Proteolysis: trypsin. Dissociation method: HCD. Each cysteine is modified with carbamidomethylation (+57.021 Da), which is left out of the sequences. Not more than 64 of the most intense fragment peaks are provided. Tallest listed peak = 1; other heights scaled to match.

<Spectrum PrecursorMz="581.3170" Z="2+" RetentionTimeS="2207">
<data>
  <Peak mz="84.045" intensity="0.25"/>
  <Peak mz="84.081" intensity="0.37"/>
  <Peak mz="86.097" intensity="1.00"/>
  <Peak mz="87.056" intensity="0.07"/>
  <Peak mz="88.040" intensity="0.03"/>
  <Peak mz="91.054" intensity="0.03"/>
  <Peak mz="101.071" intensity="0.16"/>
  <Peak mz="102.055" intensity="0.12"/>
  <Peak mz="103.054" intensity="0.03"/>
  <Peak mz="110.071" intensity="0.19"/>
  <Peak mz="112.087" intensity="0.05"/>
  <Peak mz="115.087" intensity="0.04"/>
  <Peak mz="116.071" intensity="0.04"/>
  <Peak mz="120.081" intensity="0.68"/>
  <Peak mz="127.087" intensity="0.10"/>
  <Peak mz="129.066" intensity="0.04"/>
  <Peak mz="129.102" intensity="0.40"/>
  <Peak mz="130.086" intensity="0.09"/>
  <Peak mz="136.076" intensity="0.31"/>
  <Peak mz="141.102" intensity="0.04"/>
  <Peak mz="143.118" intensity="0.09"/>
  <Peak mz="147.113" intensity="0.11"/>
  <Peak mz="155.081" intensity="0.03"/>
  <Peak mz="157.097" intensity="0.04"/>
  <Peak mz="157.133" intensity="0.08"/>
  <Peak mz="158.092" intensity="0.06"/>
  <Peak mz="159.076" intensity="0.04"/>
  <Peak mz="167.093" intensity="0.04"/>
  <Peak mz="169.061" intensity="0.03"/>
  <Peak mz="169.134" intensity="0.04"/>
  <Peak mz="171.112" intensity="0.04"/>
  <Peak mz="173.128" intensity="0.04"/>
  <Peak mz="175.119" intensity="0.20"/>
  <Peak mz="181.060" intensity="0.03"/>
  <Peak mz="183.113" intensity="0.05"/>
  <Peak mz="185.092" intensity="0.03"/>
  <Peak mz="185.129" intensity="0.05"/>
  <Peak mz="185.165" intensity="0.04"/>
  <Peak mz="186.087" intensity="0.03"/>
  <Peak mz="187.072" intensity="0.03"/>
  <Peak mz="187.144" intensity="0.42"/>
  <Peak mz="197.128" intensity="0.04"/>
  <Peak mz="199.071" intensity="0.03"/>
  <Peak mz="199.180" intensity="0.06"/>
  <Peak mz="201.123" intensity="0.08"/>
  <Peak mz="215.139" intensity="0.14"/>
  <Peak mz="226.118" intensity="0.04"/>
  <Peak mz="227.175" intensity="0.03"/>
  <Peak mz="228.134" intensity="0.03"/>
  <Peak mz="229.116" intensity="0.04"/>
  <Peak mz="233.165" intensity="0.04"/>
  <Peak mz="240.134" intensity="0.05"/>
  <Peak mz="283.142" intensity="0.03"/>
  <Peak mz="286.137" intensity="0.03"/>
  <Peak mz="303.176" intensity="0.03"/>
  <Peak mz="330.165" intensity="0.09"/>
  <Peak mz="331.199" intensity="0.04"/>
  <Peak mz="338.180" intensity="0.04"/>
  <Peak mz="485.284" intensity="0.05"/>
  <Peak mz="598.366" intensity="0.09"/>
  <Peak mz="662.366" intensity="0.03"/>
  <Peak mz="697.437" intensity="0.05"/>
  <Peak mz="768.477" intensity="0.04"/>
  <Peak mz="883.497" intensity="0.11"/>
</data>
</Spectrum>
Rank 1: TLDAVLLNM(ox)R
Probability: 0.85
Formula: C49H88N14O16S | Intensity explained: 36% | Neutral mass: 1160.619 Da | Residues the ladder does not order: T1-L2, A4-V5, L6-M9
Ions assigned:
| m/z | ion |
|---|---|
| 86.097 | imm(L/I) |
| 87.056 | imm(N) |
| 88.040 | imm(D) |
| 112.087 | imm(R-NH3) |
| 158.092 | y1-NH3 |
| 175.119 | y1 |
| 187.144 | a2 |
| 197.128 | b2-H2O |
| 215.139 | b2 |
| 330.165 | b3 |
| 485.284 | y4-CH4SO |
| 598.366 | y5-CH4SO |
| 662.366 | y5 |
| 697.437 | y6-CH4SO |
| 768.477 | y7-CH4SO |
| 883.497 | y8-CH4SO |